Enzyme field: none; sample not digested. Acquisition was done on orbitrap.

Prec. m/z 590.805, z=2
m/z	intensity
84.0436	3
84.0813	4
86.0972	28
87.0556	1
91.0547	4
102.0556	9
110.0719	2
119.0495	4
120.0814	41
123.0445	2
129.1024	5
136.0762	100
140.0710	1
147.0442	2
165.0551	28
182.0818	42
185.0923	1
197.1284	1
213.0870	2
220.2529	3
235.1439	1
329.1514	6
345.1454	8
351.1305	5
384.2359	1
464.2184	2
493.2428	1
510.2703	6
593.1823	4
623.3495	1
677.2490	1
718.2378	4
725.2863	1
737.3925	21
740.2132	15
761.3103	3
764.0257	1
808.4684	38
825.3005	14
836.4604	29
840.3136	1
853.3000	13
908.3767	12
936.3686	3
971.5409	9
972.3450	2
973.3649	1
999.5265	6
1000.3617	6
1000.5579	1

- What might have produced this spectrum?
  (-17.03)-QLERINVYY 99%

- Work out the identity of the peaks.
  84.0436 → a1
86.0972 → imm L/I
87.0556 → imm N
102.0556 → imm E
136.0762 → imm Y
182.0818 → y1
197.1284 → a2
345.1454 → y2
384.2359 → int RIN
493.2428 → b4-NH3
510.2703 → b4
623.3495 → b5
737.3925 → b6
808.4684 → a7
836.4604 → b7
999.5265 → b8

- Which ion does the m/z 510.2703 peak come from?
  m/z 510.2703 is b4: the first 4 residues (QLER), charge 1+.

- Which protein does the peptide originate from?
  Tubulin beta-4A chain (TUBB4A, P04350), residues 43 to 51; the same sequence is also encoded elsewhere (other genes: 5).

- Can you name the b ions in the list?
  b4, b5, b6, b7 and b8.